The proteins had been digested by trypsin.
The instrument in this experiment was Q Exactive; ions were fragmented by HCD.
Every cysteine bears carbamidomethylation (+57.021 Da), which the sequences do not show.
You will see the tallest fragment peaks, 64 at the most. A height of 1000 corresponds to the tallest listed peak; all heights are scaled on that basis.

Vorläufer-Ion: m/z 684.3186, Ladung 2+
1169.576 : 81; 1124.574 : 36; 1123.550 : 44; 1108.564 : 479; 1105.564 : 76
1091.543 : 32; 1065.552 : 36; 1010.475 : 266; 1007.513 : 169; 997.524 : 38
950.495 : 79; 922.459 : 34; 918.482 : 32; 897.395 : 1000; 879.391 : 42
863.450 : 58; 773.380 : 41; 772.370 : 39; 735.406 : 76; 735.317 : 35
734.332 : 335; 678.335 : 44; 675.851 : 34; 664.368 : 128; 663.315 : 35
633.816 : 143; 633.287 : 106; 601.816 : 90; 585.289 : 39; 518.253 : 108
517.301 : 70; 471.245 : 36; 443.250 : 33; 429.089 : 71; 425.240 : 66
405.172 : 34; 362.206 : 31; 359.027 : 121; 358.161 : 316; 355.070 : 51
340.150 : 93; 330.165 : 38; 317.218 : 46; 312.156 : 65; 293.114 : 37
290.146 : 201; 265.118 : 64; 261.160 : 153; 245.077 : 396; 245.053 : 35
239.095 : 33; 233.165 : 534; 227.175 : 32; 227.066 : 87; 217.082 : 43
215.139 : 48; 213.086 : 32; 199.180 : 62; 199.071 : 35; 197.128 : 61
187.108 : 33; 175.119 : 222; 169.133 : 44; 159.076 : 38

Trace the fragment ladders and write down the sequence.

Precursor: m/z 684.3186; charge: 2+; neutral mass: 1366.623 Da.

y series | from C-terminus | start H2O + H+ (19.018):
y1 175.119: +156.101 = R
y2 290.146: +115.027 = D
y3 405.172: +115.026 = D
y4 518.253: +113.081 = L/I
y5 633.287: +115.034 = D
y6 734.332: +101.045 = T
y7 897.395: +163.063 = Y
y8 1010.475: +113.080 = L/I
Gap between the last y ion and the whole peptide (MH+): 357.15 = a gap (residues unknown)

b series from the N-terminal end, starting value H+ (1.007):
b2 245.077: +244.070 = a gap, perhaps D + E, or M(+15.99) + P
b3 358.161: +113.084 = L/I
b4 471.245: +113.084 = L/I

From these steps alone: {244.070}LLYTDLDDR. Mass does not tell L from I, so L stands for either.

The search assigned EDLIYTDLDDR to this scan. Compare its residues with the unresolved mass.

244.070 = ED (calculated 244.070)
Calculated mass 1366.625 Da; observed 1366.623 Da.

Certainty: 99%
Matched peaks: 175.119: y1; 199.180: internal LI-CO; 217.082: a2; 227.066: b2-H2O; 227.175: internal LI; 245.077: b2; 265.118: internal YT; 290.146: y2; 330.165: a3; 340.150: b3-H2O; 358.161: b3; 405.172: y3; 443.250: a4; 471.245: b4; 518.253: y4; 633.287: y5; 734.332: y6; 879.391: y7-H2O; 897.395: y7; 1010.475: y8
Probable second peptide in the scan: FITGSQAFAEAVK (2+), giving 261.160: b2; 317.218: y3; 362.206: b3; 517.301: y5; 664.368: y6; 735.406: y7; 950.495: y9; 1007.513: y10; 1108.564: y11